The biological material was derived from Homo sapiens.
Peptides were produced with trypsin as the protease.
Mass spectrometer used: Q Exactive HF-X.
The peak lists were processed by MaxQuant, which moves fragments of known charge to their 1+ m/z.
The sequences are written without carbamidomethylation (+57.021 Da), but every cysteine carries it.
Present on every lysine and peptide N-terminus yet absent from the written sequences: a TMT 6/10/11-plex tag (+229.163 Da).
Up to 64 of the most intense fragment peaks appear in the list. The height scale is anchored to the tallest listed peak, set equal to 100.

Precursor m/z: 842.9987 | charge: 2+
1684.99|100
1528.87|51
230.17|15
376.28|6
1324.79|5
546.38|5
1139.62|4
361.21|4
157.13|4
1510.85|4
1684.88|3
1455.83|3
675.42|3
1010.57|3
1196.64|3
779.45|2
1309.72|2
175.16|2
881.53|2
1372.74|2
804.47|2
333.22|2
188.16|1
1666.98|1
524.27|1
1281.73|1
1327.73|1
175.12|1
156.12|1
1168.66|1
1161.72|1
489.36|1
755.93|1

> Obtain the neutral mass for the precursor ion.
1683.983 Da; that is (m/z − 1.00728) times 2.

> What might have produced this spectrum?
- MYKEEGLK	near certain

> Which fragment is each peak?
{"precursor": 1684.99, "whole tag": 230.17, "y1": 376.28, "y7": 1324.79, "y3": 546.38, "b5": 1139.62, "b1": 361.21, "y4": 675.42, "b4": 1010.57, "b6": 1196.64, "b7": 1309.72, "b3": 881.53, "y5": 804.47, "a1": 333.22, "b2": 524.27, "a7": 1281.73, "y6": 1161.72, "y2": 489.36}

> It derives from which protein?
Solute carrier family 25 member 3 (SLC25A3, Q00325), residues 207 to 214.

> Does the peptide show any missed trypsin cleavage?
After K3; 1 in total.

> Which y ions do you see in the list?
y1, y2, y3, y4, y5, y6 and y7.

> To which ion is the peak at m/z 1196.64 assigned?
Ion b6 is the peak at m/z 1196.64: the first 6 residues (MYKEEG), charge 1+.